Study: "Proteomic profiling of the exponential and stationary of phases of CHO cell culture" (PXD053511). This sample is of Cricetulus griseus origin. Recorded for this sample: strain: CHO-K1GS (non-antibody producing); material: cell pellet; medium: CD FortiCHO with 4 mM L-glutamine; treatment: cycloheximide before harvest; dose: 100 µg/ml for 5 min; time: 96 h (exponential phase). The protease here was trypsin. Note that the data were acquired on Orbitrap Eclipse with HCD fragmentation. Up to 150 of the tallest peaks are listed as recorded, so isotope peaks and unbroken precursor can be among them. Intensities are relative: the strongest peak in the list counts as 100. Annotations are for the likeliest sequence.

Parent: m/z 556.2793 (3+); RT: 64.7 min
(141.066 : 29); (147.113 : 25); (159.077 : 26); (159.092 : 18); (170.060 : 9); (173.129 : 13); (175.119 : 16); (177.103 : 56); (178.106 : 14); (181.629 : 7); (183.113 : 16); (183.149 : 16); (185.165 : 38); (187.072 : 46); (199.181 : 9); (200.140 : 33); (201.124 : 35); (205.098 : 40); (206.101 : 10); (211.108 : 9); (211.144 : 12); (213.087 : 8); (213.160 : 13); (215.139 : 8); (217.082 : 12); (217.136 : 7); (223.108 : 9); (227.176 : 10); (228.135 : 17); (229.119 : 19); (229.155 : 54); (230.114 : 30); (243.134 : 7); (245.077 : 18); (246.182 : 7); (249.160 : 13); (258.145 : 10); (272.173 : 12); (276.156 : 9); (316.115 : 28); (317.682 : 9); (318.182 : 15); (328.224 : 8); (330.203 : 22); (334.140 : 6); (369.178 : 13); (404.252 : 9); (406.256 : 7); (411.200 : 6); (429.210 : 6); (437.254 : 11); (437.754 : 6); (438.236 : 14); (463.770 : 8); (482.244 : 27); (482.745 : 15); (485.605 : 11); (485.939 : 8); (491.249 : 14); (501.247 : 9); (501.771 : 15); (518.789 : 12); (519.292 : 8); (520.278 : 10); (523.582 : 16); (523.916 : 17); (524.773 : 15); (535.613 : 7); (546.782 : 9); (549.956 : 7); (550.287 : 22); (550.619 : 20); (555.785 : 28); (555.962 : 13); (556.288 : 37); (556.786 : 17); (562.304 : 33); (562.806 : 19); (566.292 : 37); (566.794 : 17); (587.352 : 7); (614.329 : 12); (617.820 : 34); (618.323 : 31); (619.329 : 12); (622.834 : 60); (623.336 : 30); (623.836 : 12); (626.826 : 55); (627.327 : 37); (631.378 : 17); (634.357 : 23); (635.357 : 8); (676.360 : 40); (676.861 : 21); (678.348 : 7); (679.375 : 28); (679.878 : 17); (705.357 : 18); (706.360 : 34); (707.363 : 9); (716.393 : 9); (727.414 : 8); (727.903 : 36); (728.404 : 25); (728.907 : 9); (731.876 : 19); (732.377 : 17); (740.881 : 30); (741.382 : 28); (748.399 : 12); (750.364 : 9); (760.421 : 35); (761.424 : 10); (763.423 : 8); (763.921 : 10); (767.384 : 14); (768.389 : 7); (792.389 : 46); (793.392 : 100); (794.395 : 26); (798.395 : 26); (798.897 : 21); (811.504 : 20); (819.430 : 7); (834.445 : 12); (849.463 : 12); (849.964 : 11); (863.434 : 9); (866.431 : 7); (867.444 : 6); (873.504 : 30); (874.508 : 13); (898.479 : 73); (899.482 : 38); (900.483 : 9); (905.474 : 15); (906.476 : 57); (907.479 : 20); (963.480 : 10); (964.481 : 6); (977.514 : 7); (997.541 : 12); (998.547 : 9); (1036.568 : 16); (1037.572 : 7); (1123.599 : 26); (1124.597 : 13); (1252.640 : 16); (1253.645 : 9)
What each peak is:
147.11	y1
159.08	a2
187.07	b2
258.15	y2-H2O
276.16	y2
316.12	b3
404.25	y3
437.25	y7^2
437.75	y7^2 M+1
518.79	y8^2
519.29	y8^2 M+1
562.30	y9^2
562.81	y9^2 M+1
617.82	y10-H2O^2
618.32	y10-H2O^2 M+1
626.83	y10^2
627.33	y10^2 M+1
631.38	y5
676.36	y11^2
676.86	y11^2 M+1
731.88	y12-H2O^2
732.38	y12-H2O^2 M+1
740.88	y12^2
741.38	y12^2 M+1
760.42	y6
761.42	y6 M+1
798.40	y13^2
798.90	y13^2 M+1
873.50	y7
874.51	y7 M+1
1036.57	y8
1037.57	y8 M+1
1123.60	y9
1124.60	y9 M+1
1252.64	y10
1253.65	y10 M+1
Interpretation: ADEVESYLENLKEK [firm, 99%]
Calculated monoisotopic mass: 1665.8097 Da; Intensity explained: 28%; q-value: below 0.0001; Source protein: Transmembrane protein 87A (Tmem87a, A0A8C2LJ03); Species: Cricetulus griseus; Neutral mass: 1665.816 Da
Likely interfering peptide: IVGNLLYYR (2+), giving y1 175.12, b2 213.16, y3 501.25, y4 614.33, y5 727.41, y7 898.48